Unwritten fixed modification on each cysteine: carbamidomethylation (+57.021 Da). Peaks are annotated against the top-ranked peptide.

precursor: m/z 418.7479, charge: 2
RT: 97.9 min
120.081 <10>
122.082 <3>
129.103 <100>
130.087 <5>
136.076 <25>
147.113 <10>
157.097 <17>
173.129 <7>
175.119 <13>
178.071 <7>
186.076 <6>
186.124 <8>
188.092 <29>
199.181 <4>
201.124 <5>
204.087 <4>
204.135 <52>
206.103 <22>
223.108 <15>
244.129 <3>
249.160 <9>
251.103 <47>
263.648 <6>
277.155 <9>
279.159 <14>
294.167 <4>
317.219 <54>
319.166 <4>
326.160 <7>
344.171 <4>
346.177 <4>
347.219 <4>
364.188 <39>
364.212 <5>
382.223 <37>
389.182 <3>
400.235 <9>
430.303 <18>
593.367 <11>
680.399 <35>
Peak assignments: 147.113 [y1], 204.135 [y2], 317.219 [y3], 430.303 [y4], 593.367 [y5], 680.399 [y6], 157.097 [b1], 244.129 [b2], 130.087 [y1-NH3], 186.124 [y2-H2O], 389.182 [b3-H2O], 129.103 [a1], 223.108 [internal-SY-CO], 249.160 [internal-YI-CO], 251.103 [internal-SY], 277.155 [internal-YI], 346.177 [internal-SYI-H2O], 364.188 [internal-SYI], 136.076 [Imm-Y]
Call: [Carbamyl]-ISYIIGK
Estimated confidence: moderate
Other candidates: [Carbamyl]-LSYIIGK, very weak
I/L variants: identical fragment masses.

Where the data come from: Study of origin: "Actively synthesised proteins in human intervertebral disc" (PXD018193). The sample was sourced from Homo sapiens. The study examines newly synthesised proteins in human intervertebral disc tissue to compare young (scoliosis surgery) and aged degenerated discs. Nucleus pulposus and annulus fibrosus explants were cultured ex vivo with heavy arginine and lysine so that only newly made proteins carry the label. Sample details: material: nucleus pulposus; clinical group: adolescent idiopathic scoliosis (young, non-degenerated); treatment: ex vivo explant culture with heavy arginine and lysine in hypoxia (1% oxygen); time: 7 days; medium: arginine- and lysine-free alpha-MEM with 10% dialysed FBS, Arg6 and Lys4. The digesting enzyme was trypsin. Precursors were fragmented using HCD; instrument: Orbitrap Fusion Lumos.